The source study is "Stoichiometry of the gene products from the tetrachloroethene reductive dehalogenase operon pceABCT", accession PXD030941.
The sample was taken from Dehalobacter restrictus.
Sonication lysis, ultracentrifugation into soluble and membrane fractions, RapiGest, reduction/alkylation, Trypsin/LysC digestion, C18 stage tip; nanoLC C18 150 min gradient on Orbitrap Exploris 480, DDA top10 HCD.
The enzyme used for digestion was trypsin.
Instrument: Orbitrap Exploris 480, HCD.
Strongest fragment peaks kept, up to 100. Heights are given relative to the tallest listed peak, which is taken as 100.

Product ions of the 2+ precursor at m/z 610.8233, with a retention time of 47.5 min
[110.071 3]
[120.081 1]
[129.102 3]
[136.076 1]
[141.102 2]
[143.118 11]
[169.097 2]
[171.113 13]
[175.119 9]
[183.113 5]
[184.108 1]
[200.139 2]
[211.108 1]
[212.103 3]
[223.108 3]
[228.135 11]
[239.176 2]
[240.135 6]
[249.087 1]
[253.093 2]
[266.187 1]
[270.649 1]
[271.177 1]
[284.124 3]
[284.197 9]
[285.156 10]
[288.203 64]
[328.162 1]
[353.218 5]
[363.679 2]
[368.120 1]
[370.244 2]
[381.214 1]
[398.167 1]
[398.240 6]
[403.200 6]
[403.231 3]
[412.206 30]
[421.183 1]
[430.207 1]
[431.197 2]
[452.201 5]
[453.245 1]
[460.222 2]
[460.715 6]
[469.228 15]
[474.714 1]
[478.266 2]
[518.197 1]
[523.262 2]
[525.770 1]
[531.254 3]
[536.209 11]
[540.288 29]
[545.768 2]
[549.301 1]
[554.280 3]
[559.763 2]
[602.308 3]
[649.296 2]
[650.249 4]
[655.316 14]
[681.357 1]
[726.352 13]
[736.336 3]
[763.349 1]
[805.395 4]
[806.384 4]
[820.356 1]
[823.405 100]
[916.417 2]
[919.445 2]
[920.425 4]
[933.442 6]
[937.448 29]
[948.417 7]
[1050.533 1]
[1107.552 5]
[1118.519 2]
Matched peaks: 175.12 is y1, 288.20 is y2, 403.23 is y3, 540.29 is y4, 655.32 is y5, 328.16 is y5++, 726.35 is y6, 363.68 is y6++, 823.41 is y7, 412.21 is y7++, 937.45 is y8, 469.23 is y8++, 1050.53 is y9, 525.77 is y9++, 1107.55 is y10, 554.28 is y10++, 171.11 is b2, 284.20 is b3, 398.24 is b4, 681.36 is b7, 933.44 is b9, 271.18 is y2-NH3, 523.26 is y4-NH3, 805.40 is y7-H2O, 806.38 is y7-NH3, 403.20 is y7-H2O++, 919.45 is y8-H2O, 920.43 is y8-NH3, 460.22 is y8-H2O++, 460.72 is y8-NH3++, 545.77 is y10-NH3++, 266.19 is b3-H2O, 381.21 is b4-NH3, 478.27 is b5-NH3, 549.30 is b6-NH3, 916.42 is b9-NH3, 143.12 is a2, 370.24 is a4, 602.31 is p-NH3++, 141.10 is internal-PA-CO, 169.10 is internal-PA, 184.11 is internal-NP-CO, 200.14 is internal-IN-CO, 212.10 is internal-NP, 228.14 is internal-IN, 253.09 is internal-DH, 284.12 is internal-PAD, 285.16 is internal-GIN, 368.12 is internal-DHD, 398.17 is internal-NPAD, 421.18 is internal-PADH, 536.21 is internal-PADHD, 649.30 is internal-PADHDI, 110.07 is imm H
Putative peptide: LGINPADHDIR [0.99]
Chemical formula: C52H85N17O17; Calculated monoisotopic mass: 1219.6309 Da; Precursor error: +0.9 ppm; Intensity explained: 88%; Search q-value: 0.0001; Taxon: Dehalobacter restrictus; Precursor neutral mass: 1219.632 Da